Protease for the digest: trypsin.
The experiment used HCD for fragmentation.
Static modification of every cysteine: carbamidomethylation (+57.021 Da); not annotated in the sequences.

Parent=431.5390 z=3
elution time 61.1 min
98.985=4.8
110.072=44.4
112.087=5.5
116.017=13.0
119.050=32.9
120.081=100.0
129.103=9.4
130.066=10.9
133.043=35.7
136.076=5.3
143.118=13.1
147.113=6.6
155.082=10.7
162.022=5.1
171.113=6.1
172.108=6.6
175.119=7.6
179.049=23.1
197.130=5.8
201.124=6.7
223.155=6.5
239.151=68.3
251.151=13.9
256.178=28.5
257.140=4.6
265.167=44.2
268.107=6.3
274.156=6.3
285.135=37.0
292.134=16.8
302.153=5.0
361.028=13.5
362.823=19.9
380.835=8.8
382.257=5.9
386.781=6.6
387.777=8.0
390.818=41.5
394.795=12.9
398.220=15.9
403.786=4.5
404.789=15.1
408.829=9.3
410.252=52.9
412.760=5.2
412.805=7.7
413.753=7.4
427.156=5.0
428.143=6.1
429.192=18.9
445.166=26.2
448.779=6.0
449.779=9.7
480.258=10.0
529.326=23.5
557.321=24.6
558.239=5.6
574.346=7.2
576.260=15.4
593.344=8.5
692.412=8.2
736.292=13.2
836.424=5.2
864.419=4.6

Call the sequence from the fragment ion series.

For precursor m/z 431.5390 and charge 3+: neutral mass 1291.595 Da.

y ladder (C-terminus first), start = water + proton (19.018):
y1 179.049: +160.031 = C(+57.02)
y2 292.134: +113.085 = L/I
y3 429.192: +137.058 = H
y4 576.260: +147.068 = F
y5 736.292: +160.032 = C(+57.02)
From: last y ion; to: whole peptide (MH+); difference: 556.31 = an open gap

b series, reading in from the N-terminus, initial value a proton (1.007):
b2 256.178: +255.171 = a gap, perhaps R + V
b4 410.252: +154.074 = a gap, perhaps G + P
b5 557.321: +147.069 = F
b7 864.419: +307.098 = a gap, perhaps C(+57.02) + F
Step from the final b ion to the whole peptide (MH+ - H2O): 410.17 = an open gap

What the steps support is [255.171][154.074]FCFHLC; they leave the rest open. L = Leu or Ile.

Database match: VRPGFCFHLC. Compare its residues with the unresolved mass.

Gap 255.171 -> VR (255.170)
Gap 154.074 -> PG (154.074)
Total: 1291.595 Da calculated, 1291.595 Da from the precursor.

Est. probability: 99%
Identified fragments: 110.072 (imm H) | 112.087 (imm R-NH3) | 120.081 (imm F) | 133.043 (imm C(cam)) | 155.082 (PG internal) | 179.049 (y1) | 223.155 (HL-CO internal) | 239.151 (b2-NH3) | 251.151 (HL internal) | 256.178 (b2) | 257.140 (FH-CO internal) | 285.135 (FH internal) | 292.134 (y2) | 302.153 (PGF internal) | 382.257 (a4) | 398.220 (FHL internal) | 410.252 (b4) | 429.192 (y3) | 445.166 (CFH internal) | 529.326 (a5) | 557.321 (b5) | 576.260 (y4) | 736.292 (y5) | 836.424 (a7) | 864.419 (b7)